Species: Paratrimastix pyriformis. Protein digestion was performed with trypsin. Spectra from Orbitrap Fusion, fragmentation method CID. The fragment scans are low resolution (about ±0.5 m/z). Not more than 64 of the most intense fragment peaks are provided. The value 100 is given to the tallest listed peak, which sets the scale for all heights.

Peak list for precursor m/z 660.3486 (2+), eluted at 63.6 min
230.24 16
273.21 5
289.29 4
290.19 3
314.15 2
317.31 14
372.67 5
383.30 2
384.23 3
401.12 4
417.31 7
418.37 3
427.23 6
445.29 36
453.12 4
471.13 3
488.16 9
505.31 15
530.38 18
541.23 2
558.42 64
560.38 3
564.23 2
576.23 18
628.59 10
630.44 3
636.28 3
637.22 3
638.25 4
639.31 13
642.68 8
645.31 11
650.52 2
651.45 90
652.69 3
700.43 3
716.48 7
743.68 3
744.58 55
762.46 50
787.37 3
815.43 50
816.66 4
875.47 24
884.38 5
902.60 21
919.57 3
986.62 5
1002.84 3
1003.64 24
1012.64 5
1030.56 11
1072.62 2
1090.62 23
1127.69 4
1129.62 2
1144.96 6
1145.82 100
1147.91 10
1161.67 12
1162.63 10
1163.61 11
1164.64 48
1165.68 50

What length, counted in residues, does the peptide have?
A total of 9 residues.

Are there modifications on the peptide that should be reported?
Yes: a TMT 6/10/11-plex tag on the N-terminus.

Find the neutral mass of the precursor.
Applying (m/z − 1.00728) × 2 yields 1318.683 Da.

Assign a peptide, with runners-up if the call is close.
[TMT6plex]-SQIWASQDR
Est. probability: 0.99

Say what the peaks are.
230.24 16 ?
273.21 5 y2-NH3+
289.29 4 a1+
290.19 3 y2+
314.15 2 ?
317.31 14 b1+
372.67 5 ?
383.30 2 ?
384.23 3 ?
401.12 4 ?
417.31 7 a2+
418.37 3 ?
427.23 6 b2-H2O+
445.29 36 b2+
453.12 4 ?
471.13 3 ?
488.16 9 ?
505.31 15 y4+
530.38 18 a3+
541.23 2 ?
558.42 64 b3+
560.38 3 ?
564.23 2 ?
576.23 18 y5+
628.59 10 ?
630.44 3 ?
636.28 3 ?
637.22 3 ?
638.25 4 ?
639.31 13 ?
642.68 8 ?
645.31 11 ?
650.52 2 ?
651.45 90 precursor-H2O++
652.69 3 ?
700.43 3 ?
716.48 7 a4+
743.68 3 ?
744.58 55 b4+
762.46 50 y6+
787.37 3 ?
815.43 50 b5+
816.66 4 ?
875.47 24 y7+
884.38 5 ?
902.60 21 b6+
919.57 3 ?
986.62 5 y8-NH3+
1002.84 3 ?
1003.64 24 y8+
1012.64 5 b7-H2O+
1030.56 11 b7+
1072.62 2 ?
1090.62 23 ?
1127.69 4 b8-H2O+
1129.62 2 ?
1144.96 6 ?
1145.82 100 b8+
1147.91 10 ?
1161.67 12 ?
1162.63 10 ?
1163.61 11 ?
1164.64 48 ?
1165.68 50 ?

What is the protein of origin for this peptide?
Narbonolide/10-deoxymethynolide synthase PikA1 (PAPYR_8948, A0ABQ8U9J5), residues 9002 to 9010.

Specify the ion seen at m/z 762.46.
The ion y6+ gives the peak at m/z 762.46; it corresponds to the last 6 residues (WASQDR), charge 1+.

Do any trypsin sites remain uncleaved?
The peptide contains none.